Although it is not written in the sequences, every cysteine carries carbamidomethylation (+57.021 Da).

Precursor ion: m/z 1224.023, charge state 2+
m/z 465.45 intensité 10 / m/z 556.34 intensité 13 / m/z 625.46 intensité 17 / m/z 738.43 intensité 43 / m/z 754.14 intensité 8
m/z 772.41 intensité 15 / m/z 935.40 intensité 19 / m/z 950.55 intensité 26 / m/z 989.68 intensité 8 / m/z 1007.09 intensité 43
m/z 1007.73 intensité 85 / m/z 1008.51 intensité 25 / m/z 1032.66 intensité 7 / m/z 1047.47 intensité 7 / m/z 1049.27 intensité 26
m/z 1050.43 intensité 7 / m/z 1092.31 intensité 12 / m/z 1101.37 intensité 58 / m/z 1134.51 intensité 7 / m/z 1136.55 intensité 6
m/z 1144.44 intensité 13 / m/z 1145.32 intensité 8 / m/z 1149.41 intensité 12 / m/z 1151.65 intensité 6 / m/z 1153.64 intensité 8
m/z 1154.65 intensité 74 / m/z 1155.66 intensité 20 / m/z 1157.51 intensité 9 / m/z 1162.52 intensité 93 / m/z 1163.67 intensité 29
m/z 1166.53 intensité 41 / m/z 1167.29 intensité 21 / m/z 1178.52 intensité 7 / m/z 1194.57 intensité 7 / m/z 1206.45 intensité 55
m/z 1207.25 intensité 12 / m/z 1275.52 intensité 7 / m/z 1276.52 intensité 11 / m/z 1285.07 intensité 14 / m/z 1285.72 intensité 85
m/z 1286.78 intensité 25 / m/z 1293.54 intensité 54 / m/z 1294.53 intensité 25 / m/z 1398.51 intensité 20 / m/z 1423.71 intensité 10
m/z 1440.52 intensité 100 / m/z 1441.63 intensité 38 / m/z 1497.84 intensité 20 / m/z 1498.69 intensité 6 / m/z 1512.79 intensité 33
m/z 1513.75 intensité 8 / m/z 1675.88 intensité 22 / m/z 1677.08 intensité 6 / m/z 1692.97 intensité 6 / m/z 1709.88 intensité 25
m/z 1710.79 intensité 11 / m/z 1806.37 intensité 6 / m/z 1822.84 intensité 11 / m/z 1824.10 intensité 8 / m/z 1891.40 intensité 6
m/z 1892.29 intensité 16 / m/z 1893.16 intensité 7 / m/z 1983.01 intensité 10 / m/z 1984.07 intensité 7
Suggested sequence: DMHGDSEYNIMFGPDICGPGTK[Label:13C(6)]
Posterior probability: 99%
PTMs: a heavy SILAC label on K22
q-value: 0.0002
Precursor neutral mass: 2446.031 Da
Fragment matches:
465.45  y5
556.34  b5
625.46  y6
738.43  y7
754.14  b7-H2O
772.41  b7
935.40  b8
950.55  y9
989.68  y10-H2O
1007.73  y10
1032.66  y19²⁺
1049.27  b9
1050.43  b9 M+1
1092.31  y20-H2O²⁺
1101.37  y20²⁺
1134.51  a10
1136.55  y11-H2O
1144.44  b10-H2O
1145.32  b10-H2O M+1
1154.65  y11
1155.66  y11 M+1
1162.52  b10
1163.67  b10 M+1
1166.53  y21²⁺
1275.52  b11-H2O
1276.52  b11-NH3
1285.72  y12
1286.78  y12 M+1
1293.54  b11
1294.53  b11 M+1
1398.51  y13
1423.71  b12-NH3
1440.52  b12
1441.63  b12 M+1
1497.84  b13
1498.69  b13 M+1
1512.79  y14
1513.75  y14 M+1
1675.88  y15
1709.88  b15
1710.79  b15 M+1
1822.84  b16
1983.01  b17
1984.07  b17 M+1

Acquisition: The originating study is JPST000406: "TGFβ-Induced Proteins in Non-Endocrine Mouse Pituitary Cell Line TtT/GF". The sample is from Mus musculus. The study asks which proteins are induced by TGFβ in the mouse pituitary cell line TtT/GF, which has folliculostellate and pericyte-like properties. SILAC was used: vehicle-treated cells in light medium were mixed with heavy-labelled cells treated with TGFβ or with the TGFβ receptor I inhibitor SB431542, in three experiments, with fractionated samples measured twice. The sample: strain: TtT/GF; material: cultured cells; silac mix: vehicle (light) and TGFβ (heavy); fraction: fraction 2. Protein cleavage by trypsin. The instrument used was LTQ Orbitrap. The fragment scans are low resolution (about ±0.5 m/z).